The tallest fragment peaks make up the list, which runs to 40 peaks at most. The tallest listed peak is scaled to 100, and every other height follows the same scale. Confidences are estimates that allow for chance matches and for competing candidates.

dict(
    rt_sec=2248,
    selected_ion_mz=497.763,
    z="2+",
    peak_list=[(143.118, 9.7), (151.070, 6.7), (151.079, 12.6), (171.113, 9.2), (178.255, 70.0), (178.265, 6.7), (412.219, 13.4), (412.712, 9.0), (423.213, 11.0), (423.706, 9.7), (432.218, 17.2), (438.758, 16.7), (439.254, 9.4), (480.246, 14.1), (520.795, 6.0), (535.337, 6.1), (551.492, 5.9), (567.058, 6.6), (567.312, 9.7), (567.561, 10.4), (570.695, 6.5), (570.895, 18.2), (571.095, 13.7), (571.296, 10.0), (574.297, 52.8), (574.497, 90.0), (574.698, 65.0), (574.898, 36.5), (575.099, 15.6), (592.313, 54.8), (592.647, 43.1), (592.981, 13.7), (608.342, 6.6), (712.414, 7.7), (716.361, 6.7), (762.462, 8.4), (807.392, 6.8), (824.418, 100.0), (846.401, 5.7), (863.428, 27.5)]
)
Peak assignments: 143.118 a2 | 171.113 b2 | 412.712 y7^2 | 423.213 b8-H2O^2 | 423.706 b8-NH3^2 | 432.218 b8^2 | 480.246 y4 | 608.342 y5 | 716.361 b7 | 807.392 y7-NH3 | 824.418 y7 | 846.401 b8-NH3 | 863.428 b8
Proposed peptides:
1. AVSEKSNFL (confident, 99%)
Modified residues: none
Calculated monoisotopic mass: 993.5131 Da
Cleavages seen: 5 of 8
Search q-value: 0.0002
Species: Homo sapiens
Residues the ladder does not order: A1-V2, S3-E4, S6-N7

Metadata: The biological source of the sample is Homo sapiens. Conditions of this sample: material: brain tumor tissue; clinical group: medulloblastoma; extract: HLA class I immunoprecipitation (W6/32). Digestion: none; peptides measured without protease treatment. Tandem mass spectra were obtained on Orbitrap Fusion Lumos by means of CID fragmentation.